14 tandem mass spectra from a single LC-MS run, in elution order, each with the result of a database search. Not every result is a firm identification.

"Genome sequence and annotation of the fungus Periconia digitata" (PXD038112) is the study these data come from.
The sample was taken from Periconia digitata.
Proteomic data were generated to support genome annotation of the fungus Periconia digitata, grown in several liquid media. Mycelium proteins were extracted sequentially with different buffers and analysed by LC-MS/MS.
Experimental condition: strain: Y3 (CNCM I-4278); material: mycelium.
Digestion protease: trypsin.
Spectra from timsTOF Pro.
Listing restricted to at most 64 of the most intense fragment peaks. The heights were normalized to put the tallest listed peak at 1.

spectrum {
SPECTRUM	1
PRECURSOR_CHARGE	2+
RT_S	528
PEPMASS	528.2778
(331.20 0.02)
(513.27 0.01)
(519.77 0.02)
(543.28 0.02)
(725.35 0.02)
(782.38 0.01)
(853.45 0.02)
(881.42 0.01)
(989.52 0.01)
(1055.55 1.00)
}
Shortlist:
- ENIRPDGVR 85%
Source protein: Glucose-methanol-choline oxidoreductase N-terminal domain-containing protein (PDIGIT_LOCUS3265, A0A9W4U8Q6)
Labelled peaks: [(1055.55, "prec"), (725.35, "b6"), (853.45, "a8"), (519.77, "prec-NH3++"), (331.20, "y3"), (543.28, "y5"), (881.42, "b8"), (513.27, "b4"), (782.38, "b7")]

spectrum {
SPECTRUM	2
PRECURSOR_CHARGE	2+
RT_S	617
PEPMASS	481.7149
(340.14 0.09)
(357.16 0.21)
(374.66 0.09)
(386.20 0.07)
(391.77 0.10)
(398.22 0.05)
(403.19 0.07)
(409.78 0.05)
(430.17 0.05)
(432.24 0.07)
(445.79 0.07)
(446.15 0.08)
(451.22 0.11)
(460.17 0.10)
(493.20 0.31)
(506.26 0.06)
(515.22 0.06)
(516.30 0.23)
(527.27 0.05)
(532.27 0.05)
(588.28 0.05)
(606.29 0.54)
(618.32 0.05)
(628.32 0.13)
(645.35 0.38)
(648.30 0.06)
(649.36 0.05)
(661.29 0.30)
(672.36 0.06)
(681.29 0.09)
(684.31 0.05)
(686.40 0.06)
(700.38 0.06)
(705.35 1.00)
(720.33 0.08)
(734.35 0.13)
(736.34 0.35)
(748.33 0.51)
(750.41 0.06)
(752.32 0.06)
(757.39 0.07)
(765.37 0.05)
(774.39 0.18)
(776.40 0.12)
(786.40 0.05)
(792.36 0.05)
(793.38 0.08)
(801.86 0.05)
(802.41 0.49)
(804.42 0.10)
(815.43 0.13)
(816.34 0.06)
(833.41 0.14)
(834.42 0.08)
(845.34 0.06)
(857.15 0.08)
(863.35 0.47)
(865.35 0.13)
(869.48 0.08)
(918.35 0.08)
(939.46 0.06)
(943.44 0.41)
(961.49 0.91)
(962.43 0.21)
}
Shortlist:
- C(+57.02)PVIGC(+57.02)EK 90%
Source protein: C2H2-type domain-containing protein (PDIGIT_LOCUS12891, A0A9W4UN24)
Labelled peaks: [(705.35, "y6"), (606.29, "y5"), (802.41, "y7"), (493.20, "y4"), (357.16, "b3"), (816.34, "b7"), (588.28, "y5-H2O"), (527.27, "b5")]

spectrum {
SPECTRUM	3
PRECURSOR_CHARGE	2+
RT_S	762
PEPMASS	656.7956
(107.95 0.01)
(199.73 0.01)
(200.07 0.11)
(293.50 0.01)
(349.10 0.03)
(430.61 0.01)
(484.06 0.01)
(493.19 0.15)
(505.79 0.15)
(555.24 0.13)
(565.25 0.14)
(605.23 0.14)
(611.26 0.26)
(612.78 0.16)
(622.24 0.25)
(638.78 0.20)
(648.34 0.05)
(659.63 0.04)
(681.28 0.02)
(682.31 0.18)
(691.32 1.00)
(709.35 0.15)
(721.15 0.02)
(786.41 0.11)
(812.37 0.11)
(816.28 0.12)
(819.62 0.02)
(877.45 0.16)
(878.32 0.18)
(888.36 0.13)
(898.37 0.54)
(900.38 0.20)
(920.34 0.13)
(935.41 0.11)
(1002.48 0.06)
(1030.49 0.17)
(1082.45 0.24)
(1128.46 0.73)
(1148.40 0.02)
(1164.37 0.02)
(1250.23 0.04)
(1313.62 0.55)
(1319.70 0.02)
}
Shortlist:
- AIETDTAGEYDK 45%
Labelled peaks: [(1128.46, "y10"), (898.37, "y8"), (611.26, "y5"), (682.31, "y6"), (612.78, "y11-NH3++")]

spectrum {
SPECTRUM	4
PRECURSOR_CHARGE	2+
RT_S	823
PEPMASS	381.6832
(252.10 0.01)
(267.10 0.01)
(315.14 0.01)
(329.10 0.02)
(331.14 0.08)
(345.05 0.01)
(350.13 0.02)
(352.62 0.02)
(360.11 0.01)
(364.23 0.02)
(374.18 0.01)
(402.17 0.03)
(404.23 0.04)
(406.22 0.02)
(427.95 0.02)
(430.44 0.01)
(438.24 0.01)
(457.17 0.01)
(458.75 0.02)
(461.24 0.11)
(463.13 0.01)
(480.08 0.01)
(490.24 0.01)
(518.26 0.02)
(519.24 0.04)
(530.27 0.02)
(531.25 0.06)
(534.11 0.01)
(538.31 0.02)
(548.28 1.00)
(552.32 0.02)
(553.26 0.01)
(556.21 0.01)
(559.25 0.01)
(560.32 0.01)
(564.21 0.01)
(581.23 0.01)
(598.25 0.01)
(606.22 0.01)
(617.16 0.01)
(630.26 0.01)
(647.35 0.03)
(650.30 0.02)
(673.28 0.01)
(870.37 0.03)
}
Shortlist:
- DVSGWAK 40%
Labelled peaks: [(548.28, "y5"), (461.24, "y4"), (331.14, "SGW internal"), (531.25, "y5-NH3"), (404.23, "y3"), (647.35, "y6"), (530.27, "y5-H2O"), (598.25, "b6-H2O")]

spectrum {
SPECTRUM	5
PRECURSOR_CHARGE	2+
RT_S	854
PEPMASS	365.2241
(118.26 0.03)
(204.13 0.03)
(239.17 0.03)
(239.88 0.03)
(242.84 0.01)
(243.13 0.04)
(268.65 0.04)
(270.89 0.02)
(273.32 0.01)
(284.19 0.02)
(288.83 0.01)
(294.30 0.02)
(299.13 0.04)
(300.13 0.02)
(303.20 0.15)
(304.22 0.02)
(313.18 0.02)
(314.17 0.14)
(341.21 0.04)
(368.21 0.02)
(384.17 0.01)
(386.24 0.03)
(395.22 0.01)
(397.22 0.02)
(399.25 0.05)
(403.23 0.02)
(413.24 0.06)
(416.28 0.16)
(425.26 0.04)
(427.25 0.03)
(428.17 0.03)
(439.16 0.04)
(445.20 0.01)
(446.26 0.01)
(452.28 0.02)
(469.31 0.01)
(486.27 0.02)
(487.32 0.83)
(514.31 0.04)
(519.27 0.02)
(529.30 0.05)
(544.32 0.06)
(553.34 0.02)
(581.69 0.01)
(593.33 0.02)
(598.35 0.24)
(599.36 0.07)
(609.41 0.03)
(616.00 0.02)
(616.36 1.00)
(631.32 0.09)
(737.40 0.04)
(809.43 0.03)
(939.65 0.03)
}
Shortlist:
- LEALVGK 90%
Source protein: Uncharacterized protein (PDIGIT_LOCUS9452, A0A9W4UIK0)
Labelled peaks: [(616.36, "y6"), (487.32, "y5"), (598.35, "y6-H2O"), (416.28, "y4"), (303.20, "y3"), (314.17, "b3"), (413.24, "EALV internal"), (399.25, "y4-NH3"), (341.21, "ALVG internal"), (243.13, "b2"), (204.13, "y2"), (427.25, "b4"), (284.19, "ALV internal")]

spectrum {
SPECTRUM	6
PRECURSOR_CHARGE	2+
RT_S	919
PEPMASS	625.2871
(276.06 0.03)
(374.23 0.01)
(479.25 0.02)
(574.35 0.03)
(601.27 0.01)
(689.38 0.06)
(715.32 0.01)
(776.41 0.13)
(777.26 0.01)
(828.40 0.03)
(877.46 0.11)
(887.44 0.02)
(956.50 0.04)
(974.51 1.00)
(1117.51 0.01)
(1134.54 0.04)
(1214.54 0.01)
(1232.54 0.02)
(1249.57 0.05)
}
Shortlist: no peptide assigned

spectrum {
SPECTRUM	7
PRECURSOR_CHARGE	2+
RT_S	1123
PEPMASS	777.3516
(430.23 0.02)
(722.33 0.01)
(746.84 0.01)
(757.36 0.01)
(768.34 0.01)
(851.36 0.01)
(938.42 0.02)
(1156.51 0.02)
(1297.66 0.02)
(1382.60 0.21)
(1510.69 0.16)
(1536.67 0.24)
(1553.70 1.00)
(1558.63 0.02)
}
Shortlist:
- QGLM(+15.99)C(+57.02)NADTTLEGK 35%
Labelled peaks: [(1553.70, "prec"), (768.34, "prec-H2O++")]

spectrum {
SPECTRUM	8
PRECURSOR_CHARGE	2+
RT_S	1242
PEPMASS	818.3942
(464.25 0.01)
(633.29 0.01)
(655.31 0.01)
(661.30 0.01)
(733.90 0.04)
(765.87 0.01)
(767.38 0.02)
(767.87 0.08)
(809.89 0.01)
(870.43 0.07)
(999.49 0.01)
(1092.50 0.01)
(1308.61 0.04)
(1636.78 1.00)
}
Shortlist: unknown

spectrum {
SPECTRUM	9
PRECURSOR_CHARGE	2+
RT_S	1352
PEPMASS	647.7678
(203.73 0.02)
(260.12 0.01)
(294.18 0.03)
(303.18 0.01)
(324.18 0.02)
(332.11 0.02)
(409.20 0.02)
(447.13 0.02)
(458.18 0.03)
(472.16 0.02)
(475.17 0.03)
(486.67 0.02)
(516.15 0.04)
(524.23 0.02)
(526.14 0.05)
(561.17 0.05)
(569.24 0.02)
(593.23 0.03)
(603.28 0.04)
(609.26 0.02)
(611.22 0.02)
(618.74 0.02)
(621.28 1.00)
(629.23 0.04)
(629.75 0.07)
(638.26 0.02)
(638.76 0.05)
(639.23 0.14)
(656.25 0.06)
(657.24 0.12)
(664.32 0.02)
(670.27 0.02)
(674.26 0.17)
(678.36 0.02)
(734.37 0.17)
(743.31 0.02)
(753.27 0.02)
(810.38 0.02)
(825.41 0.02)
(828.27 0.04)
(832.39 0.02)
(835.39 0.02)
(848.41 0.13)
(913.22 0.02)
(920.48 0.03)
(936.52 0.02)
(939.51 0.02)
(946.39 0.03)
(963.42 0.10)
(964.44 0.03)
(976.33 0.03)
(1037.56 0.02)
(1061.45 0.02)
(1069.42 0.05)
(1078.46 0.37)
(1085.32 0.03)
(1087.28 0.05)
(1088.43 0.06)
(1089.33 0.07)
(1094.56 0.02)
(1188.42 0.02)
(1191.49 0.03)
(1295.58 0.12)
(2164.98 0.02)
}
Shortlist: no reliable match

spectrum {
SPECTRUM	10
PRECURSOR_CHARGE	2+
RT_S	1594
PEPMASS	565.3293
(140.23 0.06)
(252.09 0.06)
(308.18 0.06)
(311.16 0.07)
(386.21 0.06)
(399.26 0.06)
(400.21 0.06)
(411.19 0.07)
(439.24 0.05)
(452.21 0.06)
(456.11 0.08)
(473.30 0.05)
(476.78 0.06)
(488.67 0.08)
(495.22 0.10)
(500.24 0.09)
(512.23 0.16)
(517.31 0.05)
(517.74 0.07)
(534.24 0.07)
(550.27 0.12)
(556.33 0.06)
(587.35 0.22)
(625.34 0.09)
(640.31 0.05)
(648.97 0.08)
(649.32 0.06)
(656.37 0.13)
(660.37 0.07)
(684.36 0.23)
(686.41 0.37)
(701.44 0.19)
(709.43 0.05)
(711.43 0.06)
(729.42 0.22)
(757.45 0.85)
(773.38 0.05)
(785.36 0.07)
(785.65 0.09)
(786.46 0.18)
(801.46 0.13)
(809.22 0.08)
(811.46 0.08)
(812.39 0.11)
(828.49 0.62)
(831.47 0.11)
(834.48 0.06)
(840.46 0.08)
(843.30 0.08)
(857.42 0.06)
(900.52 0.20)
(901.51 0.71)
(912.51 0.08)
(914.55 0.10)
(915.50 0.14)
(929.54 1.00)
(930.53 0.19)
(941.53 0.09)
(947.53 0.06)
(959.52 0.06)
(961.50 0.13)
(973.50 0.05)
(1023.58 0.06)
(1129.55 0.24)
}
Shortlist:
- SITAAVNNLVK 95%
Source protein: Uncharacterized protein (PDIGIT_LOCUS4738, A0A9W4UB48)
Labelled peaks: [(929.54, "y9"), (757.45, "y7"), (828.49, "y8"), (686.41, "y6"), (587.35, "y5"), (912.51, "y9-NH3"), (811.46, "y8-NH3"), (556.33, "prec-H2O++"), (473.30, "y4")]

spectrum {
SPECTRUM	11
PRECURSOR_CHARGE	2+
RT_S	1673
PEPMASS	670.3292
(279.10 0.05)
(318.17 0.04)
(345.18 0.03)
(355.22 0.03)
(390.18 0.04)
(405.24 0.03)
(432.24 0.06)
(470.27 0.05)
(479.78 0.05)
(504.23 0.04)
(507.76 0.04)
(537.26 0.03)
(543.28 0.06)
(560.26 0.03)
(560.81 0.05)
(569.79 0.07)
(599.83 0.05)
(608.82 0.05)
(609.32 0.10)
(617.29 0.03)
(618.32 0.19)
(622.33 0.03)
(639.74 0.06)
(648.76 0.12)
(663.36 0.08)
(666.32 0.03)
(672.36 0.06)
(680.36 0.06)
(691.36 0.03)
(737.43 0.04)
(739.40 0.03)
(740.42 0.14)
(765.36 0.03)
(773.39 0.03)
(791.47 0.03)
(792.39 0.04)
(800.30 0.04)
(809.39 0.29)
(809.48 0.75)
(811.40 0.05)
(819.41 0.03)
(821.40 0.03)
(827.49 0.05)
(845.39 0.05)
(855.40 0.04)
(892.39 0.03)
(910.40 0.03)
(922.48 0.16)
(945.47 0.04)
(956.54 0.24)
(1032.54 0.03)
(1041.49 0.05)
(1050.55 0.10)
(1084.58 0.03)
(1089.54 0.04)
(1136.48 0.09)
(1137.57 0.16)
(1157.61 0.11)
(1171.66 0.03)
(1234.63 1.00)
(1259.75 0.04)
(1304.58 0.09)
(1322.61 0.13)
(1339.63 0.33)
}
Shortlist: unidentified

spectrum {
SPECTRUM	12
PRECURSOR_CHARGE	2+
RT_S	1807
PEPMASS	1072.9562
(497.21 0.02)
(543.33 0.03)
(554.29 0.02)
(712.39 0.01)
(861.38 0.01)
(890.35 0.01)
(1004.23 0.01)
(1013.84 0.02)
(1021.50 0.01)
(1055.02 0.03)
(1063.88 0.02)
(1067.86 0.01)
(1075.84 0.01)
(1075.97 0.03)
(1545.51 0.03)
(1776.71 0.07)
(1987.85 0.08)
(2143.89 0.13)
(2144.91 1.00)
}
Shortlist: none found

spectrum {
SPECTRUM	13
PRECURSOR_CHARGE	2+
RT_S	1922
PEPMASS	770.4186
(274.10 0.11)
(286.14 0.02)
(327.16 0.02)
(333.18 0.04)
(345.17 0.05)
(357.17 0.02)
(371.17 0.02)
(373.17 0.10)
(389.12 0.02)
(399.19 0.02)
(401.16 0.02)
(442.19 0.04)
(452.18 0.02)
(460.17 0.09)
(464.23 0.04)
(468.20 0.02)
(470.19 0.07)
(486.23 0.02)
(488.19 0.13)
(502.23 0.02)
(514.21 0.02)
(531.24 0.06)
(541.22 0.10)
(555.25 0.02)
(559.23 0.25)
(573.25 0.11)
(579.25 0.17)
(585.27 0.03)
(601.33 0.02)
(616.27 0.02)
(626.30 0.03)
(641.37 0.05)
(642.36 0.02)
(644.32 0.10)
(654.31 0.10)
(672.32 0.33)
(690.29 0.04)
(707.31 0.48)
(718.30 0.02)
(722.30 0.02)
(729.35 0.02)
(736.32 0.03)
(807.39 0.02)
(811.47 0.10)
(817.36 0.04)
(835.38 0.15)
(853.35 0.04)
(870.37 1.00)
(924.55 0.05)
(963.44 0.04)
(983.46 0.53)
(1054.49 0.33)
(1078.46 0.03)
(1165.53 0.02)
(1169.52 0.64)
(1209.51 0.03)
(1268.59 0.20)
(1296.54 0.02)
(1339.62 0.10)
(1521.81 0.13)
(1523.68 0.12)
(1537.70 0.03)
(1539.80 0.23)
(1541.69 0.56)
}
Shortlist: no confident match
Some peaks fit a peptide that may have been co-isolated: SDAVDALYQDMSAR [z=2] - b4 373.17, y4 464.23, b7 672.32, y6 707.31, b8 835.38, y7 870.37, b9 963.44, y8 983.46, y9 1054.49, b10 1078.46, y10 1169.52, b11 1209.51, y11 1268.59, b12 1296.54

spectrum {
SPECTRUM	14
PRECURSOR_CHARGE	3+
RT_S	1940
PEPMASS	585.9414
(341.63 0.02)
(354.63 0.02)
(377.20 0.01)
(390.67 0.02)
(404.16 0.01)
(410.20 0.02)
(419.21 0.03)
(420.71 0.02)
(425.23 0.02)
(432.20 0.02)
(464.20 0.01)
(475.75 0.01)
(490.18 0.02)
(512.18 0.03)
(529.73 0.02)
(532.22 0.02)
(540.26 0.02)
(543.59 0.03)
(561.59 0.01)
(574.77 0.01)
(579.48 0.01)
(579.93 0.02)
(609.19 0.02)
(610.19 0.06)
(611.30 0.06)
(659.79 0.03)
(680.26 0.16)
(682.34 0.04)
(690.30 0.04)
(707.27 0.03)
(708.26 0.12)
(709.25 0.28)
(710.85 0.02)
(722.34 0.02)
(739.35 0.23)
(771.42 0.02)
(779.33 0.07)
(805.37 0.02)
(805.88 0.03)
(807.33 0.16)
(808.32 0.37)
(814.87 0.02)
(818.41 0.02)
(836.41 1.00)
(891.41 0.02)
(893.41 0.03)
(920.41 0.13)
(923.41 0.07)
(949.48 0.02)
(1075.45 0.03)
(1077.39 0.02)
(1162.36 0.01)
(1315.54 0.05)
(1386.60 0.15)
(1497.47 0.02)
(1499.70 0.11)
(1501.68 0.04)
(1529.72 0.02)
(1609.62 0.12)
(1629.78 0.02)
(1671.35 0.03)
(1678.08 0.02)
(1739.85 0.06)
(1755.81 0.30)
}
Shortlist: no reliable match